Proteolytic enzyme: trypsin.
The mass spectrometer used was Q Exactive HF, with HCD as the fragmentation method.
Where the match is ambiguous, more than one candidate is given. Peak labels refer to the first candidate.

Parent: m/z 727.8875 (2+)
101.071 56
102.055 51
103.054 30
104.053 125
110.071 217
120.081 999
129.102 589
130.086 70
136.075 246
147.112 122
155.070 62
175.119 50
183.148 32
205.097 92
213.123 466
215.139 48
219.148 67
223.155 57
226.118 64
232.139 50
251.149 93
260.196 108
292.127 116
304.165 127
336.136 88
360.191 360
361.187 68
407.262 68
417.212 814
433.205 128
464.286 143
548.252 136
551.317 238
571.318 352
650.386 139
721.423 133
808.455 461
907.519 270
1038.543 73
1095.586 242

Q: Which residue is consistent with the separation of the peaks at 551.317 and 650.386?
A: The peaks are 99.069 apart, matching valine (V) with residue mass 99.068.

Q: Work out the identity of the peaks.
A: {"imm. M": 104.053, "imm. F": 120.081, "y1-H2O": 129.102, "y1-NH3": 130.086, "y1": 147.112, "internal FG": 205.097, "b2": 213.123, "y2": 260.196, "internal SGF": 292.127, "internal VFG": 304.165, "internal FGM": 336.136, "b3": 360.191, "y3": 407.262, "b4": 417.212, "y4": 464.286, "b5": 548.252, "y5": 551.317, "y6": 650.386, "y7": 721.423, "y8": 808.455, "y9": 907.519, "y11": 1095.586}

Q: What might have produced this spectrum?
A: (+42.01)-AVFGMVSAVSGFIK - 99%

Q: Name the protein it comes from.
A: Innexin inx3 (Inx3, Q9VAS7), residues 2 to 15.

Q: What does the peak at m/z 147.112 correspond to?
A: At m/z 147.112 the ion is y1, which denotes the last residue (K), charge 1+.

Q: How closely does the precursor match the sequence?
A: The theoretical value, m/z 727.8892, yields a relative error of -2.4 ppm.

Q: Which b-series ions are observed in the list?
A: b2, b3, b4 and b5.